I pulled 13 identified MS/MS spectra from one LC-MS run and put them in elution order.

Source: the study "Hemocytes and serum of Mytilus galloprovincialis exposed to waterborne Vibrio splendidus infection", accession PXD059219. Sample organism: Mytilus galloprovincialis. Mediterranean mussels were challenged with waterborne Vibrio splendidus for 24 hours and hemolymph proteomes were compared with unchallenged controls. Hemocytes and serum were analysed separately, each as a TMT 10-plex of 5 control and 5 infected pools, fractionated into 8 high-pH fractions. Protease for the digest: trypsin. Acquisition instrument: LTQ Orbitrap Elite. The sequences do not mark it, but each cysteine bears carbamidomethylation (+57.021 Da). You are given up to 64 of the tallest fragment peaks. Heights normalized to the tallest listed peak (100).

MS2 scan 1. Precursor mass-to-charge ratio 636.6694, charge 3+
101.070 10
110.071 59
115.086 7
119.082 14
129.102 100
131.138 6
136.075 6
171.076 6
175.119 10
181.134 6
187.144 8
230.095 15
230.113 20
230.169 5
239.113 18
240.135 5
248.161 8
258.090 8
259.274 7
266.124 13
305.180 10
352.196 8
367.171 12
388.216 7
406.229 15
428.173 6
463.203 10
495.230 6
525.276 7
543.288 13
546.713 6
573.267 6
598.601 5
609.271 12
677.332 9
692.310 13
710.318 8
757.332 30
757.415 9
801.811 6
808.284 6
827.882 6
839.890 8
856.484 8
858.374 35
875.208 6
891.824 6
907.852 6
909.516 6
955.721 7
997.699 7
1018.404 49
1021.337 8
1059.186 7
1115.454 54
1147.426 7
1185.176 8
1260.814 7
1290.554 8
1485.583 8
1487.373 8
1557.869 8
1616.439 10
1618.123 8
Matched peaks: 248.16 -> y2; 305.18 -> y3; 406.23 -> y4; 543.29 -> y5; 757.42 -> y7; 856.48 -> y8; 230.11 -> b2; 367.17 -> b3; 495.23 -> b4; 609.27 -> b5; 710.32 -> b6; 129.10 -> y1-H2O; 388.22 -> y4-H2O; 525.28 -> y5-H2O; 239.11 -> b4-H2O^2; 692.31 -> b6-H2O; 352.20 -> int. TIH; 101.07 -> immonium Q; 110.07 -> immonium H
Peptide: TQHQNTITQVTIHTGTK
Estimated probability: 99%
Precursor mass error: +0.1 ppm
Cleavages seen: 11 of 16
Stretches of unproven order: T1-Q2, I7-Q9, T11-I12, T16-K17

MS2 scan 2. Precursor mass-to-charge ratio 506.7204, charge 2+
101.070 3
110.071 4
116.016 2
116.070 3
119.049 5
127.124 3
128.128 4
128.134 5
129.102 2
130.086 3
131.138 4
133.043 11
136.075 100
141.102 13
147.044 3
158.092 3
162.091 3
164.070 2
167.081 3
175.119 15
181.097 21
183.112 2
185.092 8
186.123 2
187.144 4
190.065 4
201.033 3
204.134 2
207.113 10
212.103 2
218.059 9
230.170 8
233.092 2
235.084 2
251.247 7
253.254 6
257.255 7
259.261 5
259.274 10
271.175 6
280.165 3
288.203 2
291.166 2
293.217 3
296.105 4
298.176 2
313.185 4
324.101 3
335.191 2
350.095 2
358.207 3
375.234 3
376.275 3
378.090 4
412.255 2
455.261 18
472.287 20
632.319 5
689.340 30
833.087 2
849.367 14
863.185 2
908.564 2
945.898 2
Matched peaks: 175.12 -> y1; 288.20 -> y2; 375.23 -> y3; 472.29 -> y4; 632.32 -> y5; 689.34 -> y6; 849.37 -> y7; 324.10 -> b2; 158.09 -> y1-NH3; 271.18 -> y2-NH3; 358.21 -> y3-NH3; 455.26 -> y4-NH3; 296.11 -> a2; 167.08 -> int. PS-H2O; 185.09 -> int. PS; 190.07 -> int. CG-CO; 218.06 -> int. CG; 280.17 -> int. PSL-H2O; 298.18 -> int. PSL; 378.09 -> int. CGC; 133.04 -> immonium C(cam); 136.08 -> immonium Y
Peptide: YCGCPSLR
Estimated probability: 99%
Precursor mass error: -0.4 ppm
Cleavages seen: 7 of 7
Stretches of unproven order: none

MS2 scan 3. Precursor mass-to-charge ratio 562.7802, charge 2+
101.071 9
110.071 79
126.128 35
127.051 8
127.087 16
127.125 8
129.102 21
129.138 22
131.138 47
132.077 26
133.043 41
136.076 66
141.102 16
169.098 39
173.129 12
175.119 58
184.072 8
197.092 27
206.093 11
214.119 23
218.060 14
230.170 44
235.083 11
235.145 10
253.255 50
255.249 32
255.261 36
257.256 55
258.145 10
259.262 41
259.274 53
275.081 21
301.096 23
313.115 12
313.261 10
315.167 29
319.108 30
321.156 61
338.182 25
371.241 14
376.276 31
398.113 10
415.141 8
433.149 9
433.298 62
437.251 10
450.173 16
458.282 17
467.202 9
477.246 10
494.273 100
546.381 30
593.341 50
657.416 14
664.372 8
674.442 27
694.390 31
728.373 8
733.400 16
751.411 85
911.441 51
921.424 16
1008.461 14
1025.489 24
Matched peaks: 175.12 -> y1; 338.18 -> y2; 437.25 -> y3; 494.27 -> y4; 593.34 -> y5; 694.39 -> y6; 751.41 -> y7; 911.44 -> y8; 1025.49 -> y9; 214.12 -> b2; 321.16 -> y2-NH3; 477.25 -> y4-NH3; 733.40 -> y7-H2O; 1008.46 -> y9-NH3; 197.09 -> b2-NH3; 258.15 -> int. GTV; 301.10 -> int. CGT-H2O; 315.17 -> int. GTVG; 319.11 -> int. CGT; 433.15 -> int. NCGT; 133.04 -> immonium C(cam); 136.08 -> immonium Y
Peptide: VNCGTVGVYR
Estimated probability: 99%
Precursor mass error: +1.3 ppm
Cleavages seen: 9 of 9
Stretches of unproven order: none

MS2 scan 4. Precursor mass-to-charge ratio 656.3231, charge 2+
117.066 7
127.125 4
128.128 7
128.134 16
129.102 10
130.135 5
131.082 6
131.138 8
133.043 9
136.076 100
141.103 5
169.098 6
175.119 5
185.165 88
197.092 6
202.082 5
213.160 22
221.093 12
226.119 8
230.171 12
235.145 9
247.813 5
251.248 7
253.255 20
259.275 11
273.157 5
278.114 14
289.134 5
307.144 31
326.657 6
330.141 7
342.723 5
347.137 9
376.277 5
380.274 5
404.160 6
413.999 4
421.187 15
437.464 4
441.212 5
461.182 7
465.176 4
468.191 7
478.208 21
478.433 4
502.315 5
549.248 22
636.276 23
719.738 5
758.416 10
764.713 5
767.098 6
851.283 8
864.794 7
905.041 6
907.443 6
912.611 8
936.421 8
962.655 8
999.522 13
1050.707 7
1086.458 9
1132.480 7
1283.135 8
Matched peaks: 307.14 -> y2; 421.19 -> y3; 478.21 -> y4; 549.25 -> y5; 636.28 -> y6; 936.42 -> y10; 213.16 -> b2; 129.10 -> y1-H2O; 289.13 -> y2-H2O; 404.16 -> y3-NH3; 461.18 -> y4-NH3; 185.17 -> a2; 202.08 -> int. GGS; 221.09 -> int. YG; 278.11 -> int. YGG; 330.14 -> int. SAGN; 133.04 -> immonium C(cam); 136.08 -> immonium Y
Peptide: IVYGGSVSAGNCK
Estimated probability: 99%
Precursor mass error: +2.1 ppm
Cleavages seen: 7 of 12
Stretches of unproven order: I1-V2, G4-V7, C12-K13

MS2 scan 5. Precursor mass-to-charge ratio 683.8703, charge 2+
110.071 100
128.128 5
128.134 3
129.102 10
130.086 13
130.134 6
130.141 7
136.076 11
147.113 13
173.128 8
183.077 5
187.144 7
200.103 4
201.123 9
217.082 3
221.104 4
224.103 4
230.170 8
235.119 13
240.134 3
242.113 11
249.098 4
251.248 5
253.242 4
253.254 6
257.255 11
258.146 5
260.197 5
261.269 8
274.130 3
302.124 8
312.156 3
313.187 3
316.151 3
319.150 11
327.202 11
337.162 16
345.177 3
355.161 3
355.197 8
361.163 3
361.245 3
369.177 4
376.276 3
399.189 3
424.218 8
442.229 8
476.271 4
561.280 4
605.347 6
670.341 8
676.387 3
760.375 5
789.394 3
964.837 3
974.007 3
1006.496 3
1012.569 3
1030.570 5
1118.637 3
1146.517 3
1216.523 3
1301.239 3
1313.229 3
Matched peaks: 147.11 -> y1; 260.20 -> y2; 361.25 -> y3; 476.27 -> y4; 676.39 -> y6; 1030.57 -> y10; 200.10 -> b2; 337.16 -> b3; 1006.50 -> b10; 129.10 -> y1-H2O; 130.09 -> y1-NH3; 1012.57 -> y10-H2O; 183.08 -> b2-NH3; 319.15 -> b3-H2O; 760.38 -> b8-H2O; 173.13 -> int. LS-CO; 201.12 -> int. LS; 217.08 -> int. DT; 224.10 -> int. PSG-H2O; 235.12 -> int. HP; 240.13 -> int. SGL-H2O; 242.11 -> int. PSG; 258.15 -> int. SGL; 316.15 -> int. SID; 345.18 -> int. SGLS; 355.20 -> int. PSGL; 442.23 -> int. PSGLS; 110.07 -> immonium H
Peptide: AQHPSGLSIDTIK
Estimated probability: 99%
Precursor mass error: +0.6 ppm
Cleavages seen: 7 of 12
Stretches of unproven order: A1-Q2, P4-L7, S8-I9

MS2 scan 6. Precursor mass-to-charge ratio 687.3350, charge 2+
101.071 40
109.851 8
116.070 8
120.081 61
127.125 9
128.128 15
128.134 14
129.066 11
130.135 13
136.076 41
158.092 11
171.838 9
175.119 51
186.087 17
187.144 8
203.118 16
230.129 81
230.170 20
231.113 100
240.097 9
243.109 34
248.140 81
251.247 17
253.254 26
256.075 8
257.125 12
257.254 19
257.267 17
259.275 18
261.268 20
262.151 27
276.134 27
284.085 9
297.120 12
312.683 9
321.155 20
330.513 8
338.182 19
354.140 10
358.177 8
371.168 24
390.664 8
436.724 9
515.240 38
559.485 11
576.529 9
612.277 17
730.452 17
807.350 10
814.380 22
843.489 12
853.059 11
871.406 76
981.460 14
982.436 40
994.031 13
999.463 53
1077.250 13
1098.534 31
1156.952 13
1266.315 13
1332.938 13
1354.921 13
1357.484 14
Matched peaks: 175.12 -> y1; 338.18 -> y2; 814.38 -> y6; 871.41 -> y7; 999.46 -> y8; 1098.53 -> y9; 276.13 -> b2; 158.09 -> y1-NH3; 321.16 -> y2-NH3; 612.28 -> y4-NH3; 982.44 -> y8-NH3; 358.18 -> b3-NH3; 101.07 -> a1; 248.14 -> a2; 186.09 -> int. QG; 243.11 -> int. QGG; 257.13 -> int. QQ; 371.17 -> int. QGGQ; 120.08 -> immonium F; 136.08 -> immonium Y
Peptide: QFVQGGQQYYR
Estimated probability: 99%
Precursor mass error: +2.2 ppm
Cleavages seen: 6 of 10
Stretches of unproven order: Q1-F2, G6-Y9

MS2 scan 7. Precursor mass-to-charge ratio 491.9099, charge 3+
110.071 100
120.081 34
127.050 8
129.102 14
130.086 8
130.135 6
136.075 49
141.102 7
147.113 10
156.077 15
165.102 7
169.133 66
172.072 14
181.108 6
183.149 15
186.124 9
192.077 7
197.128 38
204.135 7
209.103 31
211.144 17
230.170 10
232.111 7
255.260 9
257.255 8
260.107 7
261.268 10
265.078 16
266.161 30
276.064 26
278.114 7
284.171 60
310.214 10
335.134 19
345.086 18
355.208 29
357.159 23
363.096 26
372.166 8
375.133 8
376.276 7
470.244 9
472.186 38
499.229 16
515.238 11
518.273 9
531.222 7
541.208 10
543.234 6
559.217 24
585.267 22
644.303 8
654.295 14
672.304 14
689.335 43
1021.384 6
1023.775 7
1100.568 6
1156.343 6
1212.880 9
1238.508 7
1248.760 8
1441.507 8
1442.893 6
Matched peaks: 147.11 -> y1; 284.17 -> y2; 355.21 -> y3; 518.27 -> y4; 689.34 -> y6; 211.14 -> b2; 310.21 -> b3; 470.24 -> b4; 585.27 -> b5; 672.30 -> b6; 129.10 -> y1-H2O; 130.09 -> y1-NH3; 266.16 -> y2-H2O; 654.30 -> b6-H2O; 183.15 -> a2; 644.30 -> a6; 335.13 -> int. GNY; 345.09 -> int. CDS-H2O; 357.16 -> int. PVC; 363.10 -> int. CDS; 372.17 -> int. YAH; 375.13 -> int. VCD; 472.19 -> int. PVCD; 559.22 -> int. PVCDS; 110.07 -> immonium H; 136.08 -> immonium Y
Peptide: IPVCDSIGNYAHK
Estimated probability: 98%
Precursor mass error: -0.2 ppm
Cleavages seen: 10 of 12
Stretches of unproven order: I1-P2, G8-N9

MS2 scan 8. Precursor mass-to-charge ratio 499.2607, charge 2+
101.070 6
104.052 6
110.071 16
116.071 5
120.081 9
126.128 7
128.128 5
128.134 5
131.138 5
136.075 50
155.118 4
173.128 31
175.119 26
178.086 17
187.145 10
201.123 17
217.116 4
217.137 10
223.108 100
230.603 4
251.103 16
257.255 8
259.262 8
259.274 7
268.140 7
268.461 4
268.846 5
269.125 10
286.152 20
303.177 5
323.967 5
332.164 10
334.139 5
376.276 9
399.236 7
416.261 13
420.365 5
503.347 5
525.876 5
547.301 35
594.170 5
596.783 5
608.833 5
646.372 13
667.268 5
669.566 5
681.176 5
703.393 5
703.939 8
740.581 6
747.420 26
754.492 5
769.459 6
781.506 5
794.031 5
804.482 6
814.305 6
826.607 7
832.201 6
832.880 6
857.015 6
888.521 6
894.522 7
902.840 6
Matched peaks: 175.12 -> y1; 303.18 -> y2; 416.26 -> y3; 547.30 -> y4; 646.37 -> y5; 747.42 -> y6; 251.10 -> b2; 286.15 -> y2-NH3; 399.24 -> y3-NH3; 334.14 -> b3-H2O; 223.11 -> a2; 173.13 -> int. TV-CO; 201.12 -> int. TV; 332.16 -> int. TVM; 101.07 -> immonium Q; 104.05 -> immonium M; 136.08 -> immonium Y
Peptide: SYTVMLQR
Estimated probability: 99%
Precursor mass error: +0.6 ppm
Cleavages seen: 6 of 7
Stretches of unproven order: S1-Y2

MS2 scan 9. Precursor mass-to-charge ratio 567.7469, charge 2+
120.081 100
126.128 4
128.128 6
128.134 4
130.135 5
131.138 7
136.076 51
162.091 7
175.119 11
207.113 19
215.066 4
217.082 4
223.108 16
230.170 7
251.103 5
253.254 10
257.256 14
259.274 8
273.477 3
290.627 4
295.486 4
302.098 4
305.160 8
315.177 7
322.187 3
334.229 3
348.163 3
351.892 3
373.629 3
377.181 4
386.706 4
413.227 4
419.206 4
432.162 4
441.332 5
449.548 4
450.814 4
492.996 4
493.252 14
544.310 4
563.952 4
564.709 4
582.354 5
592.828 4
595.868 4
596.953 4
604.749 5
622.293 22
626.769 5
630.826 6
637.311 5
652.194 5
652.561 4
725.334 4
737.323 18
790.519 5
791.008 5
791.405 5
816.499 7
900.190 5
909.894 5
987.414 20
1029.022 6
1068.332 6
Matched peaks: 175.12 -> y1; 322.19 -> y2; 493.25 -> y4; 622.29 -> y5; 737.32 -> y6; 987.41 -> y8; 305.16 -> y2-NH3; 419.21 -> y3-NH3; 207.11 -> a2; 223.11 -> int. SY-CO; 251.10 -> int. SY; 302.10 -> int. DEG; 120.08 -> immonium F; 136.08 -> immonium Y
Peptide: FSYDEGNFR
Estimated probability: 99%
Precursor mass error: +1.3 ppm
Cleavages seen: 6 of 8
Stretches of unproven order: S2-Y3, G6-N7

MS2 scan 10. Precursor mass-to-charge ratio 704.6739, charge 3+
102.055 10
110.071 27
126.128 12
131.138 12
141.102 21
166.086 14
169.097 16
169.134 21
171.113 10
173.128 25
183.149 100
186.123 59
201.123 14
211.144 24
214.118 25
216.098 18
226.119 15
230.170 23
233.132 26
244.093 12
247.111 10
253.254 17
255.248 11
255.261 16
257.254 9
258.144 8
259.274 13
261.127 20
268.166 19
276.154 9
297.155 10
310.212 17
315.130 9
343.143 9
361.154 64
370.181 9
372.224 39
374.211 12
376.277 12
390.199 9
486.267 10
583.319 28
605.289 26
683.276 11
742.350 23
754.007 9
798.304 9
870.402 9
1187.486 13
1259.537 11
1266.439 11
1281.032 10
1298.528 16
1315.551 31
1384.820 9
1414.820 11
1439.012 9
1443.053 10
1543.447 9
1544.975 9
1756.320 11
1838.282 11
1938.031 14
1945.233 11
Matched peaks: 276.15 -> y2; 390.20 -> y3; 605.29 -> y5; 742.35 -> y6; 870.40 -> y8; 1187.49 -> y11; 1315.55 -> y13; 214.12 -> b2; 361.15 -> b3; 258.14 -> y2-H2O; 1298.53 -> y13-NH3; 297.16 -> b3-CH4SO; 343.14 -> b3-H2O; 186.12 -> a2; 216.10 -> int. GAS; 244.09 -> int. DGA; 268.17 -> int. PIG; 374.21 -> int. M(ox)LL; 102.06 -> immonium E; 110.07 -> immonium H
Peptide: NVM(ox)LLPIGASDDGAHSQNEK
Estimated probability: 90%
Precursor mass error: +2.1 ppm
Cleavages seen: 9 of 19
Stretches of unproven order: N1-V2, L4-I7, G8-A9, S10-D12, G13-A14, S16-Q17, E19-K20

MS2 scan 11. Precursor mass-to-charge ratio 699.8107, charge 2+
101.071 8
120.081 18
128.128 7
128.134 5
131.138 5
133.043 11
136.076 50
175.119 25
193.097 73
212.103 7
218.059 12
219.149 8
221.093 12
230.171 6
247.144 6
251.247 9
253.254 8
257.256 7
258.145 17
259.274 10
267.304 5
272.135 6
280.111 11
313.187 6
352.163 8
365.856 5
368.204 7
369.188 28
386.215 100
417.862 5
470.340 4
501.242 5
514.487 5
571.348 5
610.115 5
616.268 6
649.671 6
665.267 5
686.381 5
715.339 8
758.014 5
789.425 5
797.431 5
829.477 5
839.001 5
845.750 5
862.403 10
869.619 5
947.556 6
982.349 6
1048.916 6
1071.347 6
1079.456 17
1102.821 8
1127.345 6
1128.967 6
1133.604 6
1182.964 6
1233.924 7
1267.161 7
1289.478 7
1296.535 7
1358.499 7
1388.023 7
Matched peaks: 175.12 -> y1; 386.22 -> y3; 501.24 -> y4; 616.27 -> y5; 715.34 -> y6; 862.40 -> y7; 1079.46 -> y9; 221.09 -> b2; 272.14 -> y2-NH3; 368.20 -> y3-H2O; 369.19 -> y3-NH3; 193.10 -> a2; 212.10 -> int. PN; 218.06 -> int. GC; 219.15 -> int. FV-CO; 247.14 -> int. FV; 120.08 -> immonium F; 133.04 -> immonium C(cam); 136.08 -> immonium Y
Peptide: GYVGCFVDDPNR
Estimated probability: 99%
Precursor mass error: +2.5 ppm
Cleavages seen: 8 of 11
Stretches of unproven order: G1-Y2, G4-C5, P10-N11

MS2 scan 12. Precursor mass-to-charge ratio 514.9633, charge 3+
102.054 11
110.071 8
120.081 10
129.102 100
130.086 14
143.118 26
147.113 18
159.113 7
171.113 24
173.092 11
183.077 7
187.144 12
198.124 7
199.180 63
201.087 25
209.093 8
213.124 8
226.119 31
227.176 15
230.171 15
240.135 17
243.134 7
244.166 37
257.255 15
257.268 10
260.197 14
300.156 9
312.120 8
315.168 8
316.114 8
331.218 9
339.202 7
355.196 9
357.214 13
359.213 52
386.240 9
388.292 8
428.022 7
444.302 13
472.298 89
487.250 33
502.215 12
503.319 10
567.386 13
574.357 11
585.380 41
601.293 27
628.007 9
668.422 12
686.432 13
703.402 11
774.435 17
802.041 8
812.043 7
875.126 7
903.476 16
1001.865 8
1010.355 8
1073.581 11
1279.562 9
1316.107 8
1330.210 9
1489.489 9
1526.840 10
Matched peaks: 147.11 -> y1; 260.20 -> y2; 388.29 -> y3; 503.32 -> y4; 574.36 -> y5; 703.40 -> y6; 774.44 -> y7; 903.48 -> y8; 1073.58 -> y10; 227.18 -> b2; 129.10 -> y1-H2O; 130.09 -> y1-NH3; 199.18 -> a2; 102.05 -> immonium E
Peptide: IIGSVGIEAEADKIK
Estimated probability: 99%
Precursor mass error: +1.0 ppm
Cleavages seen: 10 of 14
Stretches of unproven order: G3-V5, G6-I7

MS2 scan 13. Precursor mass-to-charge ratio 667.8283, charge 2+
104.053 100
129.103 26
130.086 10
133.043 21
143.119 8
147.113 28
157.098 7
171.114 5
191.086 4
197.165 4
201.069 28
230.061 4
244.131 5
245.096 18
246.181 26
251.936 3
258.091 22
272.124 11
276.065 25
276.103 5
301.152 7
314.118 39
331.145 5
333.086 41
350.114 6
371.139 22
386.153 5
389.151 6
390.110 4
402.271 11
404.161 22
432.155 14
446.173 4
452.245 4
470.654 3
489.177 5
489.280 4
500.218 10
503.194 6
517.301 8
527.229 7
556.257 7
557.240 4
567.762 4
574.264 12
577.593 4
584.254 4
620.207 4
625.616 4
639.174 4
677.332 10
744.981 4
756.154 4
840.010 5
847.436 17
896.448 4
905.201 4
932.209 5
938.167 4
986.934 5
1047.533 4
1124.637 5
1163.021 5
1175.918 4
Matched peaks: 147.11 -> y1; 246.18 -> y2; 402.27 -> y4; 517.30 -> y5; 677.33 -> y6; 847.44 -> y8; 245.10 -> b2; 389.15 -> b4; 129.10 -> y1-H2O; 130.09 -> y1-NH3; 314.12 -> b3-H2O; 371.14 -> b4-H2O; 527.23 -> b6-H2O; 143.12 -> int. GL-CO; 157.10 -> int. GV; 171.11 -> int. GL; 244.13 -> int. SGV; 258.09 -> int. MSG-H2O; 272.12 -> int. DGV; 276.07 -> int. CD; 276.10 -> int. MSG; 301.15 -> int. SGVG; 331.15 -> int. GLC; 333.09 -> int. CDG; 432.16 -> int. CDGV; 446.17 -> int. GLCD; 104.05 -> immonium M; 133.04 -> immonium C(cam)
Peptide: (ac)-AMSGVGLCDGVVK
Estimated probability: 99%
Precursor mass error: +3.8 ppm
Cleavages seen: 8 of 12
Stretches of unproven order: A1-M2, S3-G4, G6-L7, G10-V11